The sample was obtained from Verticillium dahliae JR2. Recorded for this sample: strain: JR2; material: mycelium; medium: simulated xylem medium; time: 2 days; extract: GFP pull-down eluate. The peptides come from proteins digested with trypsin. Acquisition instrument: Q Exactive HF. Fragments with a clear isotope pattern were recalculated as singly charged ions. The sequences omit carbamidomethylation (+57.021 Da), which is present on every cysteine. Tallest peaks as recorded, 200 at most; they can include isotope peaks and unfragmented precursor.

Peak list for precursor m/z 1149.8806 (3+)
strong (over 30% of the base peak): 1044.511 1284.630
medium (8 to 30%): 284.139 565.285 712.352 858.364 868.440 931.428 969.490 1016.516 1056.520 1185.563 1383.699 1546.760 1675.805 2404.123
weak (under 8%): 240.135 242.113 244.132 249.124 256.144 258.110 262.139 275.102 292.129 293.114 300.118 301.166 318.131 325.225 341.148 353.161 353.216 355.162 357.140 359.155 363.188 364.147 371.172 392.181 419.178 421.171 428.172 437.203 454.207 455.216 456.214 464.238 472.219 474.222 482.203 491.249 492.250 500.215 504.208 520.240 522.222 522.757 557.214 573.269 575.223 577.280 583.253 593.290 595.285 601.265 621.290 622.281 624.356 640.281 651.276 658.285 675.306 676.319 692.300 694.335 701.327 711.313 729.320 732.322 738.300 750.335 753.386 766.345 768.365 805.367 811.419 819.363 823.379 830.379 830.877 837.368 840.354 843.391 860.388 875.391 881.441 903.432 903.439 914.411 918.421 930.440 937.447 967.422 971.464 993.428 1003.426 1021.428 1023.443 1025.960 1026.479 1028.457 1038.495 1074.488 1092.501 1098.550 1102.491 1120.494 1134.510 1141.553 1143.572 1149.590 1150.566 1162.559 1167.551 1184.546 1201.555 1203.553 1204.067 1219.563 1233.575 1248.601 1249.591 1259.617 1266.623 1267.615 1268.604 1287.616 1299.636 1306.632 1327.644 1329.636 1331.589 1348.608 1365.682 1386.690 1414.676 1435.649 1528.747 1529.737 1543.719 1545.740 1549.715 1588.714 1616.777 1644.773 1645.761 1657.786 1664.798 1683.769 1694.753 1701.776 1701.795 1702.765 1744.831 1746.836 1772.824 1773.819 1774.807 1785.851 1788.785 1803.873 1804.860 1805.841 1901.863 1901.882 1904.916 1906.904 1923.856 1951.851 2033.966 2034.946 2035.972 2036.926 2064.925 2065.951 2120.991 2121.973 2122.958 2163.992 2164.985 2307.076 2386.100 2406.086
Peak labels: 262.139 [y2 +DK], 363.188 [y3 +T], 464.238 [y4 +T], 565.285 [y5 +T], 712.352 [y6 +F], 811.419 [y7 +V], 868.440 [y8 +G], 969.490 [y9 +T], 1056.520 [y10 +S], 1185.563 [y11 +E], 593.290 [y11 2+], 1284.630 [y12 +V], 1383.699 [y13 +V], 1546.760 [y14 +Y], 1675.805 [y15 +E], 1746.836 [y16 +A], 1803.873 [y17 +G], 1904.916 [y18 +T], 2033.966 [y19 +E], 2120.991 [y20 +S], 2307.076 [y21 +W], 2404.123 [y22 +P], 292.129 [b2 +YQ], 421.171 [b3 +E], 692.300 [b5 +RD], 860.388 [b7 +PA], 931.428 [b8 +A], 1044.511 [b9 +I], 522.757 [b9 2+], 1327.644 [b11 +PW], 1414.676 [b12 +S], 1543.719 [b13 +E], 1644.773 [b14 +T], 1701.795 [b15 +G], 1772.824 [b16 +A], 1901.863 [b17 +E], 2064.925 [b18 +Y], 2163.992 [b19 +V], 244.132 [y2-H2O], 694.335 [y6-H2O], 1167.551 [y11-H2O], 1266.623 [y12-H2O], 1365.682 [y13-H2O], 1528.747 [y14-H2O], 1657.786 [y15-H2O], 1785.851 [y17-H2O], 2386.100 [y22-H2O], 275.102 [b2-NH3], 1683.769 [b15-H2O], 903.432 [a8], 1016.516 [a9], 1616.777 [a14], 1744.831 [a16], 2036.926 [a18], 240.135 [int. PAA], 249.124 [int. FT], 256.144 [int. PW-CO], 258.110 [int. QE], 284.139 [int. PW], 293.114 [int. EY], 300.118 [int. SET-H2O], 318.131 [int. SET], 353.161 [int. PWS-H2O], 353.216 [int. PAAI], 355.162 [int. DPAA], 359.155 [int. ETGA], 371.172 [int. PWS], 392.181 [int. EYV], 419.178 [int. TTTD], 491.249 [int. EYVV], 500.215 [int. PWSE], 504.208 [int. WSET], 601.265 [int. PWSET], 658.285 [int. PWSETG], 1773.819 [b16 isotope], 1774.807 [b16 2nd isotope], 2164.985 [b19 isotope]
Assignment: YQERDPAAIPWSETGAEYVVESTGVFTTTDK, firm
Chemical formula: C153H227N37O54 | Mass error: +1.3 ppm | Backbone bonds with an ion: 26 of 30 | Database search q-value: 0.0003